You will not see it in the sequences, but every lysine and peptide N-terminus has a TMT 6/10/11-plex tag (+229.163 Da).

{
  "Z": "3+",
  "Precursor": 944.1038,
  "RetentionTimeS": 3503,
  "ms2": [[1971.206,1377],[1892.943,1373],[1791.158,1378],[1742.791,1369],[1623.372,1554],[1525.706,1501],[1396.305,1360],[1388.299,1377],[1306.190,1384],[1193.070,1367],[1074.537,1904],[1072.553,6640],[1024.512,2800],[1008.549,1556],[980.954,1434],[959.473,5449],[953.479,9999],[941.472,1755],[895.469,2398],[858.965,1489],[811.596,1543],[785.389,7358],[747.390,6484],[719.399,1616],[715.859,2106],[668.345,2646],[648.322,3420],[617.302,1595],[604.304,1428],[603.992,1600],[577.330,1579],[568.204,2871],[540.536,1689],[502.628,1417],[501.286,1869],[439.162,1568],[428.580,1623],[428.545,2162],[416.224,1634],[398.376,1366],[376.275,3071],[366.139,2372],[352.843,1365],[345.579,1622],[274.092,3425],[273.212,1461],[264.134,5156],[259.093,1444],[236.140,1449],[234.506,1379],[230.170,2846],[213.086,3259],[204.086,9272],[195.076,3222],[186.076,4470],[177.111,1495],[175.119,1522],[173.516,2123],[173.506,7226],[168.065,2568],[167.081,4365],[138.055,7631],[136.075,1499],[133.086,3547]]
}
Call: AAEM[Oxidation]VPDLPS[Phospho]PPM[Oxidation]EAPAPASNPSGR (90%)
Mods: oxidation on M4, phosphorylation on S10 and oxidation on M13; Theoretical neutral mass: 2829.2917 Da; Matched intensity: 34%; Bonds covered: 11 of 24; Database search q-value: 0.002; Source protein: TOM1-like protein 2 (TOM1L2, Q6ZVM7); Precursor neutral mass: 2829.290 Da; Stretches of unproven order: A1-E3, P6-D7, P9-E14, P16-A17, P18-A19, S20-N21, P22-G24
Matched peaks: [(175.119, "y_1"), (416.224, "y_4"), (617.302, "y_6"), (785.389, "y_8"), (953.479, "y_10"), (1024.512, "y_11"), (501.286, "b_3"), (648.322, "b_4"), (747.390, "b_5"), (959.473, "b_7"), (1072.553, "b_8"), (895.469, "b_7-64"), (1008.549, "b_8-64"), (1742.791, "b_14-64"), (273.212, "a_1"), (719.399, "a_5"), (230.170, "intact tag")]

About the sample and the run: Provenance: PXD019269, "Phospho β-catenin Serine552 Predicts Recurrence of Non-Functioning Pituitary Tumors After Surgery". The sample was taken from Homo sapiens. Sample details: material: pituitary tumour tissue; clinical group: non-functioning pituitary tumour; extract: TiO2 phosphopeptide enrichment; tmt channels: non-invasive/non-recurrent (126), invasive (127, 129), recurrent (130); fraction: bRPLC fraction 8. The protease here was trypsin. Which instrument and fragmentation? LTQ Orbitrap and HCD.